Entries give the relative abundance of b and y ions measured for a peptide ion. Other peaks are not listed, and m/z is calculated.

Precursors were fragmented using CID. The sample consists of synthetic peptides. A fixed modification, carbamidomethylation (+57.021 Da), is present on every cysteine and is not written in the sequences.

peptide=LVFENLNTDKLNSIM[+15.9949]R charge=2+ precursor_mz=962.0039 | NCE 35
522.270	100	y4
636.313	400	y5
716.398	200	b6
717.872	400	y12^2+
749.397	400	y6
782.393	200	y13^2+
830.441	100	b7
855.928	999	y14^2+
877.492	699	y7
931.488	300	b8
992.519	200	y8
1046.515	200	b9
1093.567	300	y9
1207.610	599	y10
1287.694	300	b11
1320.694	200	y11
1401.737	200	b12
1434.737	200	y12

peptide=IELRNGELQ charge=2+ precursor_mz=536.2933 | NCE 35
243.134	278	b2
260.160	278	y2
356.218	33	b3
389.203	22	y3
406.717	55	b7^2+
415.230	67	y7^2+
446.225	33	y4
463.259	200	b8^2+
479.751	166	y8^2+
512.319	166	b4
560.267	67	y5
626.362	55	b5
683.383	89	b6
716.369	166	y6
812.426	544	b7
829.453	444	y7
925.510	999	b8
958.495	44	y8

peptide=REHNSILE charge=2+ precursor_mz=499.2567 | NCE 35
148.060	30	y1
261.145	310	y2
286.151	20	b2
312.646	160	b5^2+
369.188	589	b6^2+
374.229	10	y3
423.210	40	b3
425.730	999	b7^2+
461.261	20	y4
537.253	40	b4
624.285	70	b5
712.362	20	y6
737.369	619	b6
850.453	80	b7

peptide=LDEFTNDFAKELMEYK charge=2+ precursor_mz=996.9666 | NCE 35
310.176	130	y2
358.161	30	b3
439.219	70	y3
505.229	20	b4
570.259	160	y4
579.797	40	y9^2+
606.277	30	b5
637.310	20	y10^2+
683.343	160	y5
694.332	10	y11^2+
712.341	30	b12^2+
720.320	50	b6
744.856	70	y12^2+
777.861	30	b13^2+
812.386	180	y6
818.390	220	y13^2+
835.347	110	b7
842.382	60	b14^2+
882.911	999	y14^2+
923.914	30	b15^2+
940.481	280	y7
982.415	80	b8
1011.518	130	y8
1053.452	80	b9
1158.586	380	y9
1181.547	50	b10
1273.613	130	y10
1310.590	90	b11
1387.656	210	y11
1423.674	150	b12
1488.704	140	y12
1554.714	100	b13
1635.772	10	y13
1683.757	240	b14
1846.820	60	b15

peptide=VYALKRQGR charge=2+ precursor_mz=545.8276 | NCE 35
175.119	480	y1
232.140	250	y2
258.654	38	y4^2+
263.139	903	b2
288.181	173	b5^2+
322.701	135	y5^2+
334.176	999	b3
360.199	615	y3
366.232	38	b6^2+
379.243	135	y6^2+
414.762	864	y7^2+
430.261	173	b7^2+
447.260	135	b4
458.772	154	b8^2+
496.293	384	y8^2+
516.300	500	y4
575.355	77	b5
644.395	211	y5
731.456	307	b6
757.479	96	y6
828.516	173	y7
859.515	96	b7
916.536	672	b8

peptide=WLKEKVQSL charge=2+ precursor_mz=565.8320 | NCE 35
219.134	90	y2
300.171	200	b2
347.193	50	y3
392.739	20	b6^2+
416.250	400	y7^2+
428.266	50	b3
446.261	30	y4
456.769	80	b7^2+
472.792	80	y8^2+
500.285	130	b8^2+
557.308	769	b4
574.356	100	y5
685.403	130	b5
703.398	430	y6
784.472	110	b6
831.493	999	y7
912.530	140	b7
944.578	100	y8

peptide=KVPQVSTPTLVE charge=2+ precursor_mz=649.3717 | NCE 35
228.171	20	b2
247.129	50	y2
325.223	20	b3
453.282	30	b4
526.311	200	b10^2+
552.350	120	b5
558.313	210	y5
575.845	999	b11^2+
639.382	60	b6
659.361	30	y6
740.430	100	b7
746.393	60	y7
845.461	20	y8
938.531	30	b9
973.520	40	y9
1051.615	230	b10
1070.573	140	y10
1150.683	50	b11

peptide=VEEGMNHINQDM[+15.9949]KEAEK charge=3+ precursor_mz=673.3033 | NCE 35
229.118	70	b2
347.193	20	y3
358.161	20	b3
376.186	40	y6^2+
433.700	10	y7^2+
554.751	40	y9^2+
611.293	30	y10^2+
634.272	110	b11^2+
736.844	70	y12^2+
751.365	20	y6
802.364	50	y13^2+
830.875	310	y14^2+
836.359	30	b14^2+
866.392	20	y7
895.396	999	y15^2+
910.409	20	b8
936.399	40	b16^2+
959.917	190	y16^2+
1108.494	10	y9
1267.537	10	b11

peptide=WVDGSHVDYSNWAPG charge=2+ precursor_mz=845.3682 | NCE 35
530.230	30	b9^2+
616.770	20	y11^2+
631.283	20	y6
645.281	20	y12^2+
682.294	20	b6
723.807	50	b12^2+
752.329	40	y14^2+
759.326	719	b13^2+
781.363	80	b7
794.347	40	y7
807.852	140	b14^2+
896.390	30	b8
909.374	20	y8
1059.453	60	b9
1146.485	40	b10
1232.533	20	y11
1260.528	40	b11
1404.582	40	y13
1446.607	130	b12
1517.644	999	b13

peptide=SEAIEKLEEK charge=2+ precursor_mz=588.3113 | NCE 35
217.082	240	b2
276.155	230	y2
288.119	310	b3
388.213	40	y6^2+
401.203	50	b4
405.198	50	y3
444.755	50	y7^2+
480.274	999	y8^2+
515.259	10	b9^2+
518.282	160	y4
530.246	80	b5
544.795	100	y9^2+
646.377	270	y5
658.341	20	b6
771.425	90	b7
775.420	569	y6
888.504	290	y7
900.467	480	b8
959.541	350	y8
1029.510	130	b9

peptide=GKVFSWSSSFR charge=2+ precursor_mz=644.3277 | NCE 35
186.124	60	b2
285.192	170	b3
322.187	30	y2
385.185	20	y6^2+
409.219	60	y3
432.261	150	b4
496.251	160	y4
502.235	40	y8^2+
519.293	90	b5
551.769	10	y9^2+
557.272	30	b10^2+
583.283	400	y5
615.817	160	y10^2+
705.372	120	b6
769.363	420	y6
792.404	70	b7
856.395	689	y7
879.436	40	b8
966.468	20	b9
1003.463	999	y8
1102.532	529	y9
1113.536	40	b10